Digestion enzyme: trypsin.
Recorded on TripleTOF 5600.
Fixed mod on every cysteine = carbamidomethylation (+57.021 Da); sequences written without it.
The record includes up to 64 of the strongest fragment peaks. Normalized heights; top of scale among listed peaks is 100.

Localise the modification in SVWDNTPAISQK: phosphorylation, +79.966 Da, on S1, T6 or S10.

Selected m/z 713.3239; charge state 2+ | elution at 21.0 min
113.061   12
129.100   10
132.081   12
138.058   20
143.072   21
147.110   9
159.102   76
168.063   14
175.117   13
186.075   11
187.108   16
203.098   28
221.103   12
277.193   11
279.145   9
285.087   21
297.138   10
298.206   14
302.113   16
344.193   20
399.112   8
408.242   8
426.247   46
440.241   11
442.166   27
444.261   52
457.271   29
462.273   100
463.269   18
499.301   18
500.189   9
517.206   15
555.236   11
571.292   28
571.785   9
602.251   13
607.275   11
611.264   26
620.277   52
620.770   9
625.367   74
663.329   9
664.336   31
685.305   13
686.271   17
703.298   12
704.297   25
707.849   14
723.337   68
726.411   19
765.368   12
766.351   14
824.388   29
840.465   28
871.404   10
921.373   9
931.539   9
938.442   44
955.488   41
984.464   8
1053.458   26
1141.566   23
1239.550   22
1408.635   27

site: S10 | peptide: SVWDNTPAIS[Phospho]QK. Localization to S10 is in line with y3 at 442.166, b6 at 703.298 and y6 at 723.337; localization to T6 is not. A modification at S10 accounts for y10^2+ at 620.277, y6 at 723.337 and y8 at 938.442, whereas one at S1 does not.

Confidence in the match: near certain
Annotation: y1-18 129.100 | b2 187.108 | int. WD 302.113 | y3-98 344.193 | y3 442.166 | y4-98 457.271 | int. WDNT 517.206 | y10-98^2+ 571.292 | b5 602.251 | y10-18^2+ 611.264 | y10^2+ 620.277 | y6-98 625.367 | parent-98^2+ 664.336 | b6-18 685.305 | b6-17 686.271 | b6 703.298 | y6 723.337 | y7-98 726.411 | y7 824.388 | y8-98 840.465 | b8 871.404 | y8 938.442 | y9-98 955.488 | b9 984.464 | y9 1053.458 | y10-98 1141.566 | y10 1239.550